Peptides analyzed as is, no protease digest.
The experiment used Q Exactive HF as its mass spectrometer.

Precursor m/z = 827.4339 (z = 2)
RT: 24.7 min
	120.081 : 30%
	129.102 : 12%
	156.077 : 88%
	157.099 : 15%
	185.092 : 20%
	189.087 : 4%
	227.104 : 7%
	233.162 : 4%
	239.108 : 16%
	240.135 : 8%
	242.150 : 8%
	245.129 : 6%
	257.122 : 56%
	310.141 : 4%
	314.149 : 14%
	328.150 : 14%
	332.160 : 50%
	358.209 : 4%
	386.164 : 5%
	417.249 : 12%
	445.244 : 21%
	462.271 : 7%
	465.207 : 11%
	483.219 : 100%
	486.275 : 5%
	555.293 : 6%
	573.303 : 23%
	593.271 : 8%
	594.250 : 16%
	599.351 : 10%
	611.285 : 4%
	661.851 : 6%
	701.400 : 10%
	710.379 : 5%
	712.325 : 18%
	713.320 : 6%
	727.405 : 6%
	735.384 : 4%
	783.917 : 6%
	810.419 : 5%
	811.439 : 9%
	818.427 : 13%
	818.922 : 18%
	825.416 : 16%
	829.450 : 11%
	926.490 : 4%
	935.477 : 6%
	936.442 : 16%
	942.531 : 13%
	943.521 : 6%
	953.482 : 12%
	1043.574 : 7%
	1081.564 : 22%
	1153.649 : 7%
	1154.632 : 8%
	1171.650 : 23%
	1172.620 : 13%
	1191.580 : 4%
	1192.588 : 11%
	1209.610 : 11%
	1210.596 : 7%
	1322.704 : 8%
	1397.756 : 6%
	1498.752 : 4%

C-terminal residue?
The residue is histidine (H).

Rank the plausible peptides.
SPFLQKQLTQPETH (99%)

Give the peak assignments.
120.081,immonium F
156.077,y1
157.099,a2
185.092,b2
227.104,int PE
242.150,int LQ
245.129,int PF
257.122,y2
310.141,int PET-H2O
314.149,b3-H2O
328.150,int PET
332.160,b3
358.209,int PFL
386.164,y3
417.249,a4
445.244,b4
465.207,y4-H2O
483.219,y4
555.293,b5-H2O
573.303,b5
593.271,y5-H2O
594.250,y5-NH3
611.285,y5
661.851,y11 2+
701.400,b6
712.325,y6
735.384,y12 2+
783.917,y13 2+
811.439,b7-H2O
818.427,precursor-H2O 2+
818.922,precursor-NH3 2+
825.416,y7
829.450,b7
936.442,y8-NH3
942.531,b8
953.482,y8
1043.574,b9
1081.564,y9
1153.649,b10-H2O
1154.632,b10-NH3
1171.650,b10
1192.588,y10-NH3
1209.610,y10
1322.704,y11
1397.756,b12

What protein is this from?
Drebrin-like protein (DBNL, Q9UJU6), residues 283 to 296.

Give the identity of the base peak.
The peak at m/z 483.219 is y4: the last 4 residues (PETH), charge 1+.